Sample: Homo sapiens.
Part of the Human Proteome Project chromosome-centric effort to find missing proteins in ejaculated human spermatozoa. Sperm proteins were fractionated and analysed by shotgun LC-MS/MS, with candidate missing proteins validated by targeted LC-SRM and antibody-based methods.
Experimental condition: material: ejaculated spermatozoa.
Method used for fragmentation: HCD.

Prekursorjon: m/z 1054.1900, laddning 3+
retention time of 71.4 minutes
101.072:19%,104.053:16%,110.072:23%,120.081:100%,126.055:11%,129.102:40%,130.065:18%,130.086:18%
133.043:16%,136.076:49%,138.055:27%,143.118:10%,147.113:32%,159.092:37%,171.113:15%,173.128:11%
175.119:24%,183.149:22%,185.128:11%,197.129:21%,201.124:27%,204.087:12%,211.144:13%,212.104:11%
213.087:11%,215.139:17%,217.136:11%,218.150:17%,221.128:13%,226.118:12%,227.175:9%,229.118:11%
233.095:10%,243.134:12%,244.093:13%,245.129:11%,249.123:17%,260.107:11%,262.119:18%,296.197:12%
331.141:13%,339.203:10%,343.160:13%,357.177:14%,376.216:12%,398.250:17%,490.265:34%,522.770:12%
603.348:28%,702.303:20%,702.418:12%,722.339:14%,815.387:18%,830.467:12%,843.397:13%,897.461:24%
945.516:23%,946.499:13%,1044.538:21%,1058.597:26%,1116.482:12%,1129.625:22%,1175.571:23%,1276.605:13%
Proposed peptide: AGLRPIC[Carbamidomethyl]EFMTFNFSMQAIDQVINSAAK as its M+1 isotope
Chance of being right: 85%
Other contenders: anything else 15%
Modified residues: carbamidomethylation on C7
Molecular formula: C139H219N37O41S3
Monoisotopic mass: 3158.5351 Da
Bonds covered: 15 of 27
Protein match: Pyruvate dehydrogenase E1 component subunit beta, mitochondrial (PDHB, P11177)
Position in protein: 102-129
Measured neutral mass: 3159.548 Da (M+1 peak)
What each peak is: a2 (101.072), M immonium (104.053), F immonium (120.081), y1-18 (129.102), y1-17 (130.086), C(cam) immonium (133.043), internal GL-28 (143.118), y1 (147.113), internal GL (171.113), internal PI-28 (183.149), internal AI (185.128), y2-17 (201.124), internal PI (211.144), y2 (218.150), internal TF-28 (221.128), internal ID (229.118), internal MT (233.095), internal DQ (244.093), internal TF (249.123), internal MQ (260.107), internal FN (262.119), internal DQV (343.160), internal IDQ (357.177), y4 (376.216), b4 (398.250), y5 (490.265), b9(2+) (522.770), y6 (603.348), y7 (702.418), y8 (830.467), b8 (897.461), y9 (945.516), b9 (1044.538), y10 (1058.597), y11 (1129.625), b10 (1175.571), b11 (1276.605)